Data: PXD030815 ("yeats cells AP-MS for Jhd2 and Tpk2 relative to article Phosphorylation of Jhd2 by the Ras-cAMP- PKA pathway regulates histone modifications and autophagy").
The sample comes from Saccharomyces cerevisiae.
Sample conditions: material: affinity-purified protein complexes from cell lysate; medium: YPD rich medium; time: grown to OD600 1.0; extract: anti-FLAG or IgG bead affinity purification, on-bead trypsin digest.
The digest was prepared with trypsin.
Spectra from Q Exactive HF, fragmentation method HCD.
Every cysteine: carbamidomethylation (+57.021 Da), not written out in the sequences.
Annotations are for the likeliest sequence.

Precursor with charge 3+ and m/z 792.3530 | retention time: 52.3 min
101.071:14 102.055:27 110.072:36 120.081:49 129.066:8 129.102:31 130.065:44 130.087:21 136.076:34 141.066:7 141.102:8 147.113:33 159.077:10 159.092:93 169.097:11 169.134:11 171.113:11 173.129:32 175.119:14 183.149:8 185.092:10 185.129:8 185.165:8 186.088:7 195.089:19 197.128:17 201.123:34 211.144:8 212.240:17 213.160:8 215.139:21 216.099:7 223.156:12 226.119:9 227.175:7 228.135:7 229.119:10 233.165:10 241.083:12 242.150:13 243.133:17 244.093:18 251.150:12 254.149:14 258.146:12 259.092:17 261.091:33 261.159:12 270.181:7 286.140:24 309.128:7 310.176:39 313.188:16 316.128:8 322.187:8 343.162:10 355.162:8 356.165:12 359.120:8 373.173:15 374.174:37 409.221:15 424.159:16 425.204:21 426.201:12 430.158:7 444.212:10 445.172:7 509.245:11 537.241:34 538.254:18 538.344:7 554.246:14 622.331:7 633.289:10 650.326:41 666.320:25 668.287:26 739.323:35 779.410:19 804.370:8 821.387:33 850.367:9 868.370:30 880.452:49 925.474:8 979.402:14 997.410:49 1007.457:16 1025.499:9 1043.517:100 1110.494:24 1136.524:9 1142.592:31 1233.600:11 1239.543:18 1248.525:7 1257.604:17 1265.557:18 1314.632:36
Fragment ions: 147.113 is y1 | 310.176 is y2 | 425.204 is y3 | 554.246 is y4 | 668.287 is y5 | 739.323 is y6 | 868.370 is y7 | 997.410 is y8 | 1110.494 is y9 | 1239.543 is y10 | 195.089 is b2 | 309.128 is b3 | 424.159 is b4 | 537.241 is b5 | 650.326 is b6 | 821.387 is b8 | 1007.457 is b9 | 1136.524 is b10 | 1265.557 is b11 | 633.289 is b11^2+ | 129.102 is y1-H2O | 130.087 is y1-NH3 | 850.367 is y7-H2O | 979.402 is y8-H2O | 804.370 is b8-NH3 | 1248.525 is b11-NH3 | 509.245 is a5 | 622.331 is a6 | 343.162 is internal NDL | 359.120 is internal NED | 430.158 is internal ANED | 445.172 is internal WEE | 102.055 is imm. E | 110.072 is imm. H | 136.076 is imm. Y | 159.092 is imm. W
Top hit: GHNDLIGNWEEIEEANEDYK (confident, 99%)
Mods: none | Elemental formula: C102H147N27O39 | Precursor mass error: +0.9 ppm | Bonds covered: 17 of 19 | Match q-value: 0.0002 | From protein: Uncharacterized protein YFR016C (YFR016C, P43597) | Location: 1205-1224